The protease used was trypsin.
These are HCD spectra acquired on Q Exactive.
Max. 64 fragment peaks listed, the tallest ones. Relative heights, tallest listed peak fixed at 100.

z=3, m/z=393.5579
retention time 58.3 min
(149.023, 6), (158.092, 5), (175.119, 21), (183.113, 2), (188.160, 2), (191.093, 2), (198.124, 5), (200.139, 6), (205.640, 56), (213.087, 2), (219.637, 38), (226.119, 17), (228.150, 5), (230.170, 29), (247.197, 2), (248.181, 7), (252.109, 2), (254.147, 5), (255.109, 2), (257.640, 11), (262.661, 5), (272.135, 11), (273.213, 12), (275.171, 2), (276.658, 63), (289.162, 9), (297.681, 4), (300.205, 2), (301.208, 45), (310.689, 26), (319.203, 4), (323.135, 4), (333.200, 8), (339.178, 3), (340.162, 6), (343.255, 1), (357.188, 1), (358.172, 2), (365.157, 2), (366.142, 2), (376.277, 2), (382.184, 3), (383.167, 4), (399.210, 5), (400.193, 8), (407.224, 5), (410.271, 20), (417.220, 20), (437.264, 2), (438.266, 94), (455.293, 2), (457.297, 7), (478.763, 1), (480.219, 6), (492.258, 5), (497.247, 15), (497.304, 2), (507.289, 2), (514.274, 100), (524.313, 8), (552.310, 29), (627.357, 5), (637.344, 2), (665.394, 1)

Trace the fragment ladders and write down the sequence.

Precursor (3+) at m/z 393.5579: neutral mass 1177.652 Da.

We read the y series from the C-terminus, starting from water plus a proton (19.018):
y1 175.119: +156.101 = R
y2 289.162: +114.043 = N
y3 417.220: +128.058 = Q
y4 514.274: +97.054 = P
y5 627.357: +113.083 = L/I
From the last y ion up to MH+: 551.30 = an open gap

The b-ion series, read from the N-terminus, with a start of 1.007 (one proton):
b1 301.208: +300.201 = A with the terminal +229.16
b2 438.266: +137.058 = H
b3 552.310: +114.044 = N
b4 665.394: +113.084 = L/I

The peptide (tmt)-AHNLPQNR is the match, with a theoretical mass of 1177.652 Da. Caveat: nothing in these steps tells L from I.

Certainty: 0.99
Peak annotations: y1-17 158.092; y1 175.119; internal PQ-28 198.124; b2(2+) 219.637; internal PQ 226.119; intact tag 230.170; internal HN 252.109; y4(2+) 257.640; y2-17 272.135; a1 273.213; b3(2+) 276.658; y2 289.162; b1 301.208; b4(2+) 333.200; internal PQN 340.162; y3-18 399.210; y3-17 400.193; a2 410.271; y3 417.220; b2 438.266; y4-17 497.247; y4 514.274; a3 524.313; b3 552.310; y5 627.357; b4 665.394